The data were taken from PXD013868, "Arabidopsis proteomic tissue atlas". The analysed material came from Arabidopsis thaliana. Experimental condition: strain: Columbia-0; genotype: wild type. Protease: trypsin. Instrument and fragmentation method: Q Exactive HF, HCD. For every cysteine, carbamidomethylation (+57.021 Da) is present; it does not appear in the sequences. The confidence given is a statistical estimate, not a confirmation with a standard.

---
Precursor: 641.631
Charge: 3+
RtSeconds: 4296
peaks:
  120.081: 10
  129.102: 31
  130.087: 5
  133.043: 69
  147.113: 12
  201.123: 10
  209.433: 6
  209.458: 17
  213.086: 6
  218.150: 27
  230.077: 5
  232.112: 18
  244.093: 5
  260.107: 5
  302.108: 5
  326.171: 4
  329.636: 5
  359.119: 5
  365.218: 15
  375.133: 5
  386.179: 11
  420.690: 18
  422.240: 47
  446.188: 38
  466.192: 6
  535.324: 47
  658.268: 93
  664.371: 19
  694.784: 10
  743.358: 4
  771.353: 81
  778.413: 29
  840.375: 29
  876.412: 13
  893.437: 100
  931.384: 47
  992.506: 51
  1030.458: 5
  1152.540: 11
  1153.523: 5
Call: KSDDPDLCVDNELGFAK 99%
Elemental formula: C81H127N21O31S; Share of listed intensity explained: 92%; Backbone bonds with an ion: 12 of 16; Measured neutral mass: 1921.871 Da; Order taken from the database: K1-D4, P5-D6
Ions assigned: 147.113 -> y1, 218.150 -> y2, 365.218 -> y3, 422.240 -> y4, 535.324 -> y5, 664.371 -> y6, 778.413 -> y7, 893.437 -> y8, 992.506 -> y9, 1152.540 -> y10, 446.188 -> b4, 658.268 -> b6, 329.636 -> b6(2+), 771.353 -> b7, 386.179 -> b7(2+), 931.384 -> b8, 466.192 -> b8(2+), 1030.458 -> b9, 694.784 -> b12(2+), 129.102 -> y1-H2O, 130.087 -> y1-NH3, 201.123 -> y2-NH3, 876.412 -> y8-NH3, 743.358 -> a7, 213.086 -> int DP, 230.077 -> int DN, 232.112 -> int CV-CO, 244.093 -> int NE, 260.107 -> int CV, 326.171 -> int PDL, 359.119 -> int DNE, 375.133 -> int CVD, 120.081 -> imm(F), 133.043 -> imm(C(cam))